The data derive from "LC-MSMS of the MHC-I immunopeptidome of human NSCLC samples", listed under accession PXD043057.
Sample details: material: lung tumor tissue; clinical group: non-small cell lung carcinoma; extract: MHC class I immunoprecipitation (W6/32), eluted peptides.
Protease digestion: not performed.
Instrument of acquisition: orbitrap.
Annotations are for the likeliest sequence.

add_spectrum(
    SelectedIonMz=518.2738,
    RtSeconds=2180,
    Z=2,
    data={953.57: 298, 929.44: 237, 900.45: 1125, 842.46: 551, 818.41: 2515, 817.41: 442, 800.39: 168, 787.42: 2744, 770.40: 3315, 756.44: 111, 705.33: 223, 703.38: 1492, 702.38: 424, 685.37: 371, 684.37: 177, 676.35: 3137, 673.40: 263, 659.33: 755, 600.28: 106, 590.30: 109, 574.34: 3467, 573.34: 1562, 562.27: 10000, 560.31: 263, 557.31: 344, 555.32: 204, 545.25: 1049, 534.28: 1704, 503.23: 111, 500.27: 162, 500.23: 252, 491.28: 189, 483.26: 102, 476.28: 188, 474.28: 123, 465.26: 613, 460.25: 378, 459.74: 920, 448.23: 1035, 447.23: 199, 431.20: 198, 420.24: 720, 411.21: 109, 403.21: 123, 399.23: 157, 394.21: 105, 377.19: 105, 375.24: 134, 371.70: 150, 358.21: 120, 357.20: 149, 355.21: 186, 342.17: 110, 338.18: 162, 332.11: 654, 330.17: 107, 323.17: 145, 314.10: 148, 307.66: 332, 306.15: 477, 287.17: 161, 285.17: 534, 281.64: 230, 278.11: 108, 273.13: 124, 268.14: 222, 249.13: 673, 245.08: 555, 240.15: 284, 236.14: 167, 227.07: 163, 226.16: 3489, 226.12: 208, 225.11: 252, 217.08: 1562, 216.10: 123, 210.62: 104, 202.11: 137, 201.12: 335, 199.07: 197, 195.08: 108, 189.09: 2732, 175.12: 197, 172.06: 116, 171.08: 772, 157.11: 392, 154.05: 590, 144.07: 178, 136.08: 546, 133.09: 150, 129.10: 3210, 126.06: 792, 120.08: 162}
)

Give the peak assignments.
* 249.13 = y2+ +MV
* 474.28 = y4+ +PK
* 285.17 = b2+ +RQ
* 448.23 = b3+ +Y
* 562.27 = b4+ +N
* 281.64 = b4++
* 659.33 = b5+ +P
* 330.17 = b5++
* 787.42 = b6+ +K
* 394.21 = b6++
* 459.74 = b7++ +M
* 268.14 = b2-NH3+
* 431.20 = b3-NH3+
* 545.25 = b4-NH3+
* 273.13 = b4-NH3++
* 770.40 = b6-NH3+
* 900.45 = b7-H2O+
* 420.24 = a3+
* 534.28 = a4+
* 357.20 = internal PKM
* 503.23 = internal QYNP
* 136.08 = imm. Y

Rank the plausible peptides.
RQYNPKMV
ID confidence: 98%
Other possibilities: none